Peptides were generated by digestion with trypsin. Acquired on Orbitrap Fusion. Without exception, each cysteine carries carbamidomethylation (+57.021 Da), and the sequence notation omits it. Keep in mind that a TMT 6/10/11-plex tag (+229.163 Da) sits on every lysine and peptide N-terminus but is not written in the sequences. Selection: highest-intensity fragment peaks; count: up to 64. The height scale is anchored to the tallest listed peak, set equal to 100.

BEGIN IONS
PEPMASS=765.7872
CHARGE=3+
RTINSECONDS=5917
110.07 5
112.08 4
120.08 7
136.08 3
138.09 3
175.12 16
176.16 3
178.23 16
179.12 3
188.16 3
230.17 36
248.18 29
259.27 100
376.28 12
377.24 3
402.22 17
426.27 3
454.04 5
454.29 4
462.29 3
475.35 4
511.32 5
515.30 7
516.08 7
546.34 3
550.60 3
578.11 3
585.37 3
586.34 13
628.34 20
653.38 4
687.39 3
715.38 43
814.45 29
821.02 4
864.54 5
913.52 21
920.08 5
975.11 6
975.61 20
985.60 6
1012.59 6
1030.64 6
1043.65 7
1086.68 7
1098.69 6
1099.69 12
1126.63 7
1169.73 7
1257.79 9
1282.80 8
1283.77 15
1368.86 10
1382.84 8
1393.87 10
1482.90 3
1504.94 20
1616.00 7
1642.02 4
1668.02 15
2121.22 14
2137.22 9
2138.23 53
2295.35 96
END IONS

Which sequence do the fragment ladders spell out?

The 3+ precursor at m/z 765.7872 corresponds to a neutral mass of 2294.340 Da.

The y series is read from the C-terminus and starts from water plus a proton (19.018):
y1 175.12: +156.10 = R
y ion 628.34: +453.22 = a stretch that the mass alone does not identify
y ion 985.60: +357.26 = K(+229.16)
y ion 1098.69: +113.09 = L/I
y ion 1169.73: +71.04 = A
y ion 1283.77: +114.04 = N
y ion 1382.84: +99.07 = V
Beyond the last y ion, up to the whole peptide (MH+): 912.51 = a stretch that the mass alone does not identify

b series, reading in from the N-terminus, initial value a proton (1.007):
b2 402.22: +401.21 = a gap, perhaps D + G, after taking off the terminal +229.16
b3 515.30: +113.08 = L/I
b4 586.34: +71.04 = A
b5 715.38: +129.04 = E
b6 814.45: +99.07 = V
b7 913.52: +99.07 = V
b8 1012.59: +99.07 = V
b9 1126.63: +114.04 = N
b ion 1668.02: +541.39 = a stretch that the mass alone does not identify

From these steps alone: (401.21 Da)LAEVVVNALK(453.22 Da)R. Any L could be I.

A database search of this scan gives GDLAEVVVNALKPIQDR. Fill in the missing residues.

[TMT6plex]-GD weighs 401.211, for the gap of 401.21.
PIQD weighs 453.222, for the gap of 453.22.
Whole peptide: calculated 2294.336 Da, measured 2294.340.

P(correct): 0.99
Ions assigned: y1 at 175.12, tag ion at 230.17, b2 at 402.22, b3 at 515.30, y8 2+ at 585.37, b4 at 586.34, y5 at 628.34, a5 at 687.39, b5 at 715.38, b6 at 814.45, b7 at 913.52, y6 at 985.60, b8 at 1012.59, y7 at 1098.69, b9 at 1126.63, y8 at 1169.73, y9 at 1283.77, y10 at 1382.84, b12 at 1668.02, precursor at 2295.35